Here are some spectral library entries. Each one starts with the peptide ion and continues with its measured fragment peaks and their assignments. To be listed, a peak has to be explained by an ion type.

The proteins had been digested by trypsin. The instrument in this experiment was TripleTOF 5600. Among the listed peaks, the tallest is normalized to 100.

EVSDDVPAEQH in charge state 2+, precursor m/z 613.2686
    156.0739;5 (y(1))
    201.1243;25 (a(2))
    211.1089;6 (b(2)-H2O)
    229.1180;5 (b(2))
    266.1262;5 (y(2)-H2O)
    267.1072;6 (y(2)-NH3)
    284.1338;9 (y(2))
    298.1385;14 (b(3)-H2O)
    318.0944;32 (internal SDD)
    389.1754;5 (y(7)-H2O^2+)
    395.1647;6 (y(3)-H2O)
    413.1750;13 (y(3))
    426.1991;17 (internal PAEQ)
    431.1706;4 (b(4))
    484.2145;8 (y(4))
    528.1953;24 (b(5)-H2O)
    546.2081;5 (b(5))
    563.2567;5 (y(5)-H2O)
    581.2685;100 (y(5))
    604.2584;4 (precursor-H2O^2+)
    627.2676;9 (b(6)-H2O)
    645.2651;13 (b(6))
    680.3351;14 (y(6))
    795.3664;12 (y(7))
    910.3845;8 (y(8))
    942.3873;2 (b(9))
    979.4252;2 (y(9)-H2O)
    997.4236;28 (y(9))
    1225.5359;53 (precursor)
Match probability: 0.99

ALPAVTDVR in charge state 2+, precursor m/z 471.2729
    157.1335;12 (a(2))
    175.1195;15 (y(1))
    201.1220;7 (internal VT)
    257.1608;7 (y(2)-NH3)
    274.1888;89 (y(2))
    316.1479;5 (internal VTD)
    389.2109;5 (y(3))
    484.2364;17 (internal PAVTD)
    490.2601;19 (y(4))
    589.3309;31 (y(5))
    660.3610;35 (y(6))
    757.4193;100 (y(7))
Match probability: 0.99